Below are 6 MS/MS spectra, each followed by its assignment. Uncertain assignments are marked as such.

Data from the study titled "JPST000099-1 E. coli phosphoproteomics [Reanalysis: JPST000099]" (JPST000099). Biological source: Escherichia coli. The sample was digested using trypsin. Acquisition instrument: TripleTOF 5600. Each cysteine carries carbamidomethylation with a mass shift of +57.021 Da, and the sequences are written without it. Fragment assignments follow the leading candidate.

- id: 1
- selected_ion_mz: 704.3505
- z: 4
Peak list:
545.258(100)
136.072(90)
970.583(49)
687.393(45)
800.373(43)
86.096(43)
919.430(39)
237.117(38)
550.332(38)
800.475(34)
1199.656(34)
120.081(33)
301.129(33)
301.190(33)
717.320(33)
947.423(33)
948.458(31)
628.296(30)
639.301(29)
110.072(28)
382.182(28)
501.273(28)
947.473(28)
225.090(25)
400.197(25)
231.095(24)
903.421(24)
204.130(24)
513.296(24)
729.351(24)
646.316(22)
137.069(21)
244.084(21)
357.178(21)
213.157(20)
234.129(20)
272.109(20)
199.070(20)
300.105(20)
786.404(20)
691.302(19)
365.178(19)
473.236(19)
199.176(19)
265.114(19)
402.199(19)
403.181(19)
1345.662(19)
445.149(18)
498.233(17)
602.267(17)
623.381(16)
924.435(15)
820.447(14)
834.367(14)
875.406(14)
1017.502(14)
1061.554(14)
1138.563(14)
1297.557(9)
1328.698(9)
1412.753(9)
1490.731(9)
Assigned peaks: y(4) (550.332), y(5) (687.393), y(6) (800.475), y(8) (970.583), y(10) (1199.656), b(4) (545.258), b(8) (947.423), b(5)-H2O (628.296), b(7)-H2O (800.373), a(8) (919.430), HYV internal (400.197), TATE internal (403.181), imm(L/I) (86.096), imm(H) (110.072)
Candidates: {"CRIDTATELTYYQNDGILHYVIR": "90%"}
PTMs: only the fixed ones
Monoisotopic mass: 2813.3807 Da
Precursor error: -2.8 ppm
Explained intensity: 34%
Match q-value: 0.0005
Source protein: Aconitate hydratase A (acnA, P25516)
Organism: Escherichia coli

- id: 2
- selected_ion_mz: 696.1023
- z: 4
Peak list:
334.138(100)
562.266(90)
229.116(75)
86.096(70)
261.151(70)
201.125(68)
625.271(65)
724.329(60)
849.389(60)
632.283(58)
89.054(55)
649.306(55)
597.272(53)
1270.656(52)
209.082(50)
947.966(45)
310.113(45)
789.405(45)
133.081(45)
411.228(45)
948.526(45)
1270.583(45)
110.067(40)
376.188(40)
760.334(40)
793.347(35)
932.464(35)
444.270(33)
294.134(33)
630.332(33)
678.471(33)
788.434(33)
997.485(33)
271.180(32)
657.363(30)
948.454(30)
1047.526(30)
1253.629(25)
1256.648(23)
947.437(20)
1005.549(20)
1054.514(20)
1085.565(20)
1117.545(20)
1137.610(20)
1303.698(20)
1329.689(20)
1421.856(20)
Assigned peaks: y(2) (261.151), y(4) (562.266), y(5) (649.306), y(7) (849.389), y(8) (948.454), y(12) (1270.583), y(18)^3 (632.283), y(19)^2 (997.485), b(2) (229.116), b(3) (376.188), b(7) (788.434), y(6)-H2O (760.334), y(14)-NH3^2 (724.329), a(2) (201.125), imm(L/I) (86.096)
Candidates: {"DLFEGLLVSDLDGHPAPGVAESWDNK": "90%"}
PTMs: none
Monoisotopic mass: 2780.3293 Da
Precursor error: +18.2 ppm
Explained intensity: 41%
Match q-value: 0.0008
Source protein: Periplasmic oligopeptide-binding protein OppA (oppA, P23843)
Organism: Escherichia coli

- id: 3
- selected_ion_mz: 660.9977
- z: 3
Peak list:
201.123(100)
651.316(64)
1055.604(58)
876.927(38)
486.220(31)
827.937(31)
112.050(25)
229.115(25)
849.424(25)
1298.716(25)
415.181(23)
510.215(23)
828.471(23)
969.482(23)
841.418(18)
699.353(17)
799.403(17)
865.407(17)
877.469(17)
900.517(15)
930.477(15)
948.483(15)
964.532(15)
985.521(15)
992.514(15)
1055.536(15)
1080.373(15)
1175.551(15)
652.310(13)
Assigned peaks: y(16)^2 (841.418), y(17)^2 (876.927), b(2) (229.115), b(4) (415.181), b(5) (486.220), y(10)-H3PO4 (1055.604), y(13)-H3PO4 (1298.716), y(17)-H3PO4^2 (827.937), a(2) (201.123)
Candidates: {"DIADAVTAAGVEVAKS[+79.9663]EVR": "85%", "DIADAVT[+79.9663]AAGVEVAKSEVR": "5%"}
PTMs: phosphorylation on S16
Monoisotopic mass: 1979.9565 Da
Precursor error: +7.4 ppm
Explained intensity: 46%
Source protein: Large ribosomal subunit protein bL9 (rplI, P0A7R3)
Organism: Escherichia coli

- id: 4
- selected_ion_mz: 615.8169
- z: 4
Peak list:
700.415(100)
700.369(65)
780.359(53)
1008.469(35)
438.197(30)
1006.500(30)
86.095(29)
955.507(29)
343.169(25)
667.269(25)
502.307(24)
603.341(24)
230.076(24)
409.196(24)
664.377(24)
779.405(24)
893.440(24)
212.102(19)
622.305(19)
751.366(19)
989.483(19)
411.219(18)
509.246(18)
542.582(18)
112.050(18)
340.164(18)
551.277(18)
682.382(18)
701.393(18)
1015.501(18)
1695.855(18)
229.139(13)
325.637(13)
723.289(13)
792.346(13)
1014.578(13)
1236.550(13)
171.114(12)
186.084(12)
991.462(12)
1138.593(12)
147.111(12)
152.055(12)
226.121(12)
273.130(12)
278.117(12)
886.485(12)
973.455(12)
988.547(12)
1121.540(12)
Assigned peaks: y(4) (502.307), y(5) (603.341), y(8) (886.485), y(9) (1014.578), b(2) (230.076), b(6) (667.269), b(7) (780.359), b(8) (893.440), b(9) (1008.469), b(10) (1121.540), y(6)-H2O (682.382), PNQ internal (340.164), PPQD internal (438.197), imm(L/I) (86.095)
Candidates: {"DNPPQDLIDLNPNQSVPTLVDR": "90%"}
PTMs: none
Monoisotopic mass: 2459.2292 Da
Precursor error: +3.8 ppm
Explained intensity: 32%
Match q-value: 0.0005
Source protein: Stringent starvation protein A (sspA, P0ACA5)
Organism: Escherichia coli

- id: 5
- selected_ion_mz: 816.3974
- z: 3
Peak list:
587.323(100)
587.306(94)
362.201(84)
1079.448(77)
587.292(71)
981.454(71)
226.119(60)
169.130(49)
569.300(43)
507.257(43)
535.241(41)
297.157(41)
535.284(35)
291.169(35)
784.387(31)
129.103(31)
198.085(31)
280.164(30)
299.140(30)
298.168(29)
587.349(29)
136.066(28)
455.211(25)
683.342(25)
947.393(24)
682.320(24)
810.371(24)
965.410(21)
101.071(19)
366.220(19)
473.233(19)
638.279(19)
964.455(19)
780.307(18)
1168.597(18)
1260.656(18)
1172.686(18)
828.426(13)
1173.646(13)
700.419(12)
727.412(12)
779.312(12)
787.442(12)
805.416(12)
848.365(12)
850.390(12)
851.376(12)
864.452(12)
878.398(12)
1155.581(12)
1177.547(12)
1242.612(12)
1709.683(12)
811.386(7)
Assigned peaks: y(3) (291.169), y(4) (362.201), y(6) (587.323), y(8) (787.442), b(6) (780.307), b(8) (965.410), b(9) (1079.448), b(11)^2 (638.279), y(1)-H2O (129.103), y(5)-NH3 (473.233), y(6)-H2O (569.300), y(12)-NH3 (1155.581), b(2)-H3PO4 (198.085), b(3)-H3PO4 (299.140), b(6)-H3PO4 (682.320), b(8)-H2O (947.393), b(9)-H3PO4 (981.454), PQA internal (297.157), imm(Q) (101.071)
Candidates: {"S[+79.9663]QTVHFQGNPVTVANSIPQAGSK": "85%"}
PTMs: phosphorylation on S1
Monoisotopic mass: 2446.1642 Da
Precursor error: +2.5 ppm
Explained intensity: 45%
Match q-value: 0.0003
Source protein: Thiol peroxidase (tpx, P0A864)
Organism: Escherichia coli

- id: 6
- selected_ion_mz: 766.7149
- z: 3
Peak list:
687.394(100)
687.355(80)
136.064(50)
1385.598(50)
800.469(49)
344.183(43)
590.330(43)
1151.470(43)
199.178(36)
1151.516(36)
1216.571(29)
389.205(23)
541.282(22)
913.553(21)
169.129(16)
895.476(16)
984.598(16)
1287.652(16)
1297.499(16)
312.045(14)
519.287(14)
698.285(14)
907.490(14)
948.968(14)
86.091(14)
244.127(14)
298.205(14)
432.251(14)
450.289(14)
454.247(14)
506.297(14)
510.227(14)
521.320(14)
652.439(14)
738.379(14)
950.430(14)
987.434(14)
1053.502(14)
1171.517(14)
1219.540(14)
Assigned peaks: y(4) (432.251), y(5) (519.287), y(6) (590.330), y(7) (687.355), y(7)^2 (344.183), y(8) (800.469), y(9) (913.553), y(10) (984.598), b(10) (1151.470), b(12) (1385.598), y(2)-H2O (244.127), b(7)-H3PO4 (738.379), b(10)-H3PO4 (1053.502), b(11)-H3PO4 (1216.571), b(11)-NH3 (1297.499), a(2) (199.178)
Candidates: {"LLVDNNS[+79.9663]EGEYAIIPASVADK": "80%", "LLVDNNSEGEY[+79.9663]AIIPASVADK": "10%"}
Source protein: Uncharacterized protein YaiL (yaiL, P51024)
Organism: Escherichia coli